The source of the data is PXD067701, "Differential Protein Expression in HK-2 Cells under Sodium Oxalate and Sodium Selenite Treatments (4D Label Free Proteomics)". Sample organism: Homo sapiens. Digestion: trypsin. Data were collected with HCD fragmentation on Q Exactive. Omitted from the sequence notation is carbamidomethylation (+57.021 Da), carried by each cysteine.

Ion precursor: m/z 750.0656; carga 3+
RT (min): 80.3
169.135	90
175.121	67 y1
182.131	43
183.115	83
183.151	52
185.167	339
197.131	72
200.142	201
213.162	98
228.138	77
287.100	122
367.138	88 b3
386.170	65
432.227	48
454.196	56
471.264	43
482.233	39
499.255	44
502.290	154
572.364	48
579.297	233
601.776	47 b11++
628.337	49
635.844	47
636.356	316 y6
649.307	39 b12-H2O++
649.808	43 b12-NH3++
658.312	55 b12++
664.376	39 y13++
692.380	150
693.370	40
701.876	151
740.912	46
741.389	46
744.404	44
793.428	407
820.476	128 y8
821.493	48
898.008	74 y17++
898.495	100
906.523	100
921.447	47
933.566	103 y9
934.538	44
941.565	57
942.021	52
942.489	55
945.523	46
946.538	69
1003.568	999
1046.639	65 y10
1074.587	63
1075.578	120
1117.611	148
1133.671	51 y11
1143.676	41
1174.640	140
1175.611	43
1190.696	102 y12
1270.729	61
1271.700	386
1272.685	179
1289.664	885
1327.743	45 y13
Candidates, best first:
1. DNHSPEIQHGSLLALGFTVGR (0.90)
Modified residues: none | Calculated monoisotopic mass: 2247.1396 Da | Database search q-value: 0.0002 | Taxon: Homo sapiens | Order not fixed by the main ion series: D1-H3, P5-Q8, A14-L15, G16-G20